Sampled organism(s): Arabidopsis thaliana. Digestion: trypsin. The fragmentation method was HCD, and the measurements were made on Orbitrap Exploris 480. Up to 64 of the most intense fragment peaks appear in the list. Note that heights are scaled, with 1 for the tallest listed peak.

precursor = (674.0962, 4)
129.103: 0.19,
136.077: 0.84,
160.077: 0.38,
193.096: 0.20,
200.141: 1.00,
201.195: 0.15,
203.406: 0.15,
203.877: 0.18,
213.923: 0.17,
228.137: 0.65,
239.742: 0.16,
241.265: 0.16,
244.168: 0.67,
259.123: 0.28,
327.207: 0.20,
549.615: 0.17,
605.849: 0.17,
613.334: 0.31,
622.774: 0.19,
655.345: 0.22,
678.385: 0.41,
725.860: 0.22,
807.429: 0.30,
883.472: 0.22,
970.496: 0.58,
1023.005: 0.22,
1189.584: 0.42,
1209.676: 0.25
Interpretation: NIVEQAAIRDVQEASVYEGYTLPK (confidence 90%)
Precursor error: -5.6 ppm | Bonds covered: 8 of 23 | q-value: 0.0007 | Measured neutral mass: 2692.356 Da
Assignments:
* 129.103 = y1-H2O
* 136.077 = Y immonium
* 200.141 = a2
* 228.137 = b2
* 244.168 = y2
* 327.207 = b3
* 655.345 = b6
* 678.385 = y6
* 807.429 = y7
* 970.496 = y8
* 1209.676 = b11